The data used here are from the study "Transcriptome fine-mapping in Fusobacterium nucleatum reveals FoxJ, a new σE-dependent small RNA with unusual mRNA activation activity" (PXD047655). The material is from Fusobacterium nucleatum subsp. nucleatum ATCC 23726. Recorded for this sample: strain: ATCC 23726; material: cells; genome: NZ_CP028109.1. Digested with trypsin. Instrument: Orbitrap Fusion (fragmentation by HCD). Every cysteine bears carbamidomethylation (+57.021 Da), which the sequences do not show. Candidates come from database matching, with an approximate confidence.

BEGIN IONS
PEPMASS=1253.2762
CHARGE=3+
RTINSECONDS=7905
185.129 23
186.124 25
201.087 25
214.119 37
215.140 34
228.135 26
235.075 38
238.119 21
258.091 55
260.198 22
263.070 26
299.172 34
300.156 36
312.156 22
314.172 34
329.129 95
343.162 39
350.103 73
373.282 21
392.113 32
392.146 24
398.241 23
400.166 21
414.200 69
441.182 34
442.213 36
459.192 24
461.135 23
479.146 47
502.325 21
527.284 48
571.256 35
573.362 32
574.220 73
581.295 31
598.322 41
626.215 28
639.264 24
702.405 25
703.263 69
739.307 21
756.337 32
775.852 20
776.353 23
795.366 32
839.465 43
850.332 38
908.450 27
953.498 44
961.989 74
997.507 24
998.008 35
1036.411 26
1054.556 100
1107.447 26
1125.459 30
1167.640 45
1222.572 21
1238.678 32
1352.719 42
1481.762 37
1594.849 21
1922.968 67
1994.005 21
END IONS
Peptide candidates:
* ELSM[Oxidation]DEFWALNVEAIAPCALENAITNHEAELIK (confidence 0.50)
* EISM[Oxidation]DEFWALNVEAIAPCALENAITNHEAELIK (confidence 0.50)
Measured neutral mass: 3756.807 Da
Ion assignments (first sequence): 185.13 (internal-AL), 186.12 (internal-NV-CO), 201.09 (internal-EA), 214.12 (internal-NV), 215.14 (a_2), 228.14 (internal-LN), 235.08 (internal-SM[Oxidation]), 258.09 (internal-PC), 260.20 (y_2), 263.07 (internal-M[Oxidation]D), 299.17 (internal-ALN), 300.16 (internal-VEA), 312.16 (b_3-H2O), 314.17 (internal-EAI), 329.13 (internal-APC), 343.16 (internal-NVE), 350.10 (internal-SM[Oxidation]D), 373.28 (y_3), 392.11 (internal-M[Oxidation]DE), 392.15 (internal-DEF), 398.24 (internal-ALNV), 400.17 (internal-APCA), 414.20 (internal-NVEA), 442.21 (internal-IAPC), 459.19 (b_4-H2O), 479.15 (internal-SM[Oxidation]DE), 502.33 (y_4), 571.26 (internal-PCALE), 573.36 (y_5), 574.22 (b_5-H2O), 702.41 (y_6), 703.26 (b_6-H2O), 839.47 (y_7), 850.33 (b_7-H2O), 961.99 (y_17++), 997.51 (y_18++), 998.01 (y_18++ M+1), 1036.41 (b_8-H2O), 1054.56 (y_9), 1107.45 (b_9-H2O), 1125.46 (b_9), 1167.64 (y_10), 1238.68 (y_11), 1352.72 (y_12), 1481.76 (y_13), 1594.85 (y_14), 1922.97 (y_17), 1994.01 (y_18)